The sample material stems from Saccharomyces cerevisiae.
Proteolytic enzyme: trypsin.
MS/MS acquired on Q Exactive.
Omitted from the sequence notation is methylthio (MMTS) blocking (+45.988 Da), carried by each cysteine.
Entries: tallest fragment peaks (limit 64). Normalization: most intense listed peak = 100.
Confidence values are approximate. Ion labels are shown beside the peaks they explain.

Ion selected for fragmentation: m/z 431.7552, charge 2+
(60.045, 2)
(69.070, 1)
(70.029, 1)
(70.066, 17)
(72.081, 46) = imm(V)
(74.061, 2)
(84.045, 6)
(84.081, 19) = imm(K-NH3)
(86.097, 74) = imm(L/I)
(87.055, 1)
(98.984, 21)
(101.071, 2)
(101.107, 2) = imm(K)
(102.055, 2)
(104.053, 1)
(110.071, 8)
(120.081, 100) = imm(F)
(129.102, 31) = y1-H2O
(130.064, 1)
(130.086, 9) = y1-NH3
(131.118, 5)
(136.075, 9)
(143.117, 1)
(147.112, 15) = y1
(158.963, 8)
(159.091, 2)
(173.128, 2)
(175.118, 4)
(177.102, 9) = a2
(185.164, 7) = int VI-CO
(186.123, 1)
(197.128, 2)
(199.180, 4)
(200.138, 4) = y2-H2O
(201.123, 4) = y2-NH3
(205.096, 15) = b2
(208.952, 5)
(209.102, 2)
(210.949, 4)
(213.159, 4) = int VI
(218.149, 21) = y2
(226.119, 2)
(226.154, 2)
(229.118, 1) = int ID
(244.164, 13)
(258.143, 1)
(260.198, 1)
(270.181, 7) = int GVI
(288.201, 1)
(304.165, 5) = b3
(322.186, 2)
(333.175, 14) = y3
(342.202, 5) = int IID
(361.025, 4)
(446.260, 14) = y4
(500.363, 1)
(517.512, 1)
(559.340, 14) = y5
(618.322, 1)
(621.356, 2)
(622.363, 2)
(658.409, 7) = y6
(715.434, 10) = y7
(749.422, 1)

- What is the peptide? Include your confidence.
  FGVIIDAK (0.99)